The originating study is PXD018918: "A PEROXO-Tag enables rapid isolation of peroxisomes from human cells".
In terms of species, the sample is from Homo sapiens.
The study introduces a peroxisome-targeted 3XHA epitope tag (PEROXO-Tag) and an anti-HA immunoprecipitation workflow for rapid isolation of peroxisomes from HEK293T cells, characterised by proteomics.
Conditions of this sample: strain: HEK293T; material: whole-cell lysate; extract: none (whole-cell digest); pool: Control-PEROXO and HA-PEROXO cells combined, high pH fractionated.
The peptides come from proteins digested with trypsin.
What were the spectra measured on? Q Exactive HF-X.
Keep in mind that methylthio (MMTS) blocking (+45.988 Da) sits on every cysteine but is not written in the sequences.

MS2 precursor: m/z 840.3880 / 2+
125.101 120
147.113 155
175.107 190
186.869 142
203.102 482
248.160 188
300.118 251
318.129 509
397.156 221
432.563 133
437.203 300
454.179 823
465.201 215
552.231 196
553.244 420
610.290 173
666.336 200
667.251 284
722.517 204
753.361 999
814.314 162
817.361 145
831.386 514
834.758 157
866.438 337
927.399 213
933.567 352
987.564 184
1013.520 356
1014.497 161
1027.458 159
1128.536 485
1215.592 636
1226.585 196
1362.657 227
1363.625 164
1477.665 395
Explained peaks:
m/z 147.113: y1 +K
m/z 248.160: y2 +T
m/z 397.156: y3 +C
m/z 454.179: y4 +G
m/z 553.244: y5 +V
m/z 666.336: y6 +I
m/z 753.361: y7 +S
m/z 866.438: y8 +L
m/z 1013.520: y9 +F
m/z 1128.536: y10 +D
m/z 1215.592: y11 +S
m/z 1362.657: y12 +F
m/z 1477.665: y13 +D
m/z 203.102: b2 +TT
m/z 318.129: b3 +D
m/z 465.201: b4 +F
m/z 552.231: b5 +S
m/z 667.251: b6 +D
m/z 814.314: b7 +F
m/z 927.399: b8 +L
m/z 1226.585: b11 +SIV
m/z 300.118: b3-H2O
m/z 175.107: a2
m/z 437.203: a4
m/z 831.386: precursor-H2O++
Proposed peptide: TTDFSDFLSIVGCTK, 0.99
Modified residues: only the fixed ones
Precursor error: +1.9 ppm
Explained intensity: 81%
Backbone bonds with an ion: 13 of 14
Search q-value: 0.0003
From protein: Cysteine and histidine-rich domain-containing protein 1 (CHORDC1, Q9UHD1)
Residues: 47-61
Organism: Homo sapiens
Measured neutral mass: 1678.761 Da
Stretches of unproven order: none